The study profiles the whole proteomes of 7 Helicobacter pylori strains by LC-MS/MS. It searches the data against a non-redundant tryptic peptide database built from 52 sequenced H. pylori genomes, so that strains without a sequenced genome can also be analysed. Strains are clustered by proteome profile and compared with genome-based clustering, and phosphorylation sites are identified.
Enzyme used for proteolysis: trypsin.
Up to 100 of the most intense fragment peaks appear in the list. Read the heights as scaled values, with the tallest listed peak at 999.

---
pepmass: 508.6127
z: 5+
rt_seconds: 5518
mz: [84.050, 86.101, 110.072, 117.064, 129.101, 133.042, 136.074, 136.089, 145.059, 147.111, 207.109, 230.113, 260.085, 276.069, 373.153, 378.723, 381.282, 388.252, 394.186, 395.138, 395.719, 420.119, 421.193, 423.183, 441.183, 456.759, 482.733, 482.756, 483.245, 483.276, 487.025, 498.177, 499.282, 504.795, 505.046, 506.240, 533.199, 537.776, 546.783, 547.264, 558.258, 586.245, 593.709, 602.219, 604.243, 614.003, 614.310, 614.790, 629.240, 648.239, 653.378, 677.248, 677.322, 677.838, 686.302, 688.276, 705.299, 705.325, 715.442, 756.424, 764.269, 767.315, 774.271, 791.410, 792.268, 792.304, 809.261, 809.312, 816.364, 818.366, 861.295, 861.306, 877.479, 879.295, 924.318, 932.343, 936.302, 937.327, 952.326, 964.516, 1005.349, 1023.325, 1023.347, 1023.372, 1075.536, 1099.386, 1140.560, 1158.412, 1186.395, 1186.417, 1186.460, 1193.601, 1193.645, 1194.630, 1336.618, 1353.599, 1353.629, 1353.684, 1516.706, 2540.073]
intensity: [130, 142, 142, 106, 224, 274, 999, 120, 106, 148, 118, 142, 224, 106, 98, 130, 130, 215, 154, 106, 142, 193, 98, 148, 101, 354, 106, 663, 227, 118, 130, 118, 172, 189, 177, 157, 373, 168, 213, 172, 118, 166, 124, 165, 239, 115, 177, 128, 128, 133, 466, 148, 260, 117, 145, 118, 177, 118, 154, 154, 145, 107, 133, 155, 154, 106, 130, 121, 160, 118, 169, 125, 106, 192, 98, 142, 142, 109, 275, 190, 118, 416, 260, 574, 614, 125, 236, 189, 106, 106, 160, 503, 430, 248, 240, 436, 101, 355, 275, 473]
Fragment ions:
y1 +K 147.111
y4 +GAI 388.252
y6 +HQ 653.378
y7 2+ +H 395.719
y8 +S 877.479
y9 2+ +S 482.756
y10 2+ +Q 546.783
y11 +T 1193.601
y12 +C(cam) 1353.629
y12 2+ 677.322
y13 +Y 1516.706
y13 3+ 506.240
b2 +SG 145.059
b3 +D 260.085
b4 +C(cam) 420.119
b6 +KE 677.248
b7 +D 792.268
b8 +C(cam) 952.326
b9 +A 1023.347
b10 +Y 1186.417
b10 2+ 593.709
y1-H2O 129.101
y5-NH3 499.282
y10-NH3 1075.536
y10-H2O 2+ 537.776
y12-NH3 1336.618
b7-H2O 774.271
b9-H2O 1005.349
a2 117.064
a8 924.318
a10 1158.412
internal HQGA 394.186
internal C(cam)AY 395.138
internal DC(cam)KE 533.199
imm(H) 110.072
imm(C(cam)) 133.042
imm(Y) 136.074
Potential peptides:
#1 SGDC(cam)KEDC(cam)AYC(cam)TQSSHHQGAIK - 0.99
PTMs: carbamidomethylation on C4, carbamidomethylation on C8 and carbamidomethylation on C11
Theoretical neutral mass: 2538.0322 Da
Precursor mass error: -2.0 ppm
Intensity explained: 45%
Cleavages seen: 16 of 21
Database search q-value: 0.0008
From protein: Biotin synthase (bioB, O25956)
Protein positions: 14-35
Protein's organism: Helicobacter pylori
Residues whose order the peaks leave open: S1-G2, K5-E6, H17-Q18, G19-I21